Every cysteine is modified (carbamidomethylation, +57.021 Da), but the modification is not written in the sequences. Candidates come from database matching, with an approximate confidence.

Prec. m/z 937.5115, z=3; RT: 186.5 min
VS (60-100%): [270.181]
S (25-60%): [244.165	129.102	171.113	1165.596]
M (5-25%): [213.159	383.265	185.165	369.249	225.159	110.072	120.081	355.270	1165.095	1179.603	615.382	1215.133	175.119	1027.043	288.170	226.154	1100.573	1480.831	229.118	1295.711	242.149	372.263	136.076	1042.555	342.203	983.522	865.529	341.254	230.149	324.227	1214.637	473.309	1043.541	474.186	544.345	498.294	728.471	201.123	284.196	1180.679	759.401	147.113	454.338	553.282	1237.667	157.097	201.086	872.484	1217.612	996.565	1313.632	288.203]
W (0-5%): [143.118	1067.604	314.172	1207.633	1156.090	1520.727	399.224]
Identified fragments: 110.072 immonium H, 120.081 immonium F, 129.102 y1-18, 143.118 a2, 147.113 y1, 157.097 GV internal, 171.113 b2, 185.165 VL-28 internal, 201.086 AE internal, 201.123 VE-28 internal, 213.159 VL internal, 226.154 y2-18, 229.118 VE internal, 230.149 TK internal, 244.165 y2, 270.181 b3, 342.203 LVE internal, 355.270 a4, 369.249 GVLV internal, 372.263 y3, 383.265 b4, 473.309 y4, 544.345 y5, 615.382 y6, 728.471 y7, 865.529 y8, 983.522 y19(2+), 996.565 y9, 1027.043 y20(2+), 1067.604 y10, 1100.573 y21(2+), 1156.090 y22-18(2+), 1165.095 y22(2+), 1165.596 y22(2+) 13C, 1180.679 y11, 1214.637 y23(2+), 1215.133 y23(2+) 13C, 1295.711 y12, 1480.831 y14
Putative IDs:
  IGVLVEFSGAEEVGKDLAMHIAATKPK | almost certain, 99%
Modified residues: none; Formula: C126H208N32O38S; Error: +2.8 ppm; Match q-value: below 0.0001; Protein match: Elongation factor Ts (tsf, Q7WJ93); Position in protein: 161-187; Precursor neutral mass: 2809.513 Da; Order taken from the database: I1-G2, G9-V13, G14-K15

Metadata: Source organism: Bordetella bronchiseptica. Sample details: material: cells; medium: Stainer-Scholte medium. Digestion was done with trypsin. The data come from Q Exactive.